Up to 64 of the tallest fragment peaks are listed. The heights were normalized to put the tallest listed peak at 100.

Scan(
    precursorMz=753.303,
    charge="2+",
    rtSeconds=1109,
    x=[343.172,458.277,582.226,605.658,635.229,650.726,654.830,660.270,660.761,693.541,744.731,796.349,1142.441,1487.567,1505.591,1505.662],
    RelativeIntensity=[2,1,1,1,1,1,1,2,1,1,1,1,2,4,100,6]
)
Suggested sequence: GERPY[Phospho]IC[Carbamidomethyl]ADC[Carbamidomethyl]GK (confidence 0.90)
Formula: C58H93N18O23PS2
Calculated mass: 1504.5840 Da
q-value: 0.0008
Taxon: Homo sapiens
Neutral mass: 1504.591 Da
Residues whose order the peaks leave open: G1-E2, P4-I6, C7-D9, C10-K12
Peak annotations: 343.172 = b3; 582.226 = y9 2+; 660.270 = y10 2+; 796.349 = b6; 1142.441 = b9; 1505.591 = p

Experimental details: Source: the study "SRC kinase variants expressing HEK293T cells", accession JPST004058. Derived from Homo sapiens. Experimental condition: strain: HEK293T; material: cell lysate; extract: TiO2 phosphopeptide enrichment. Protein digestion was performed with trypsin.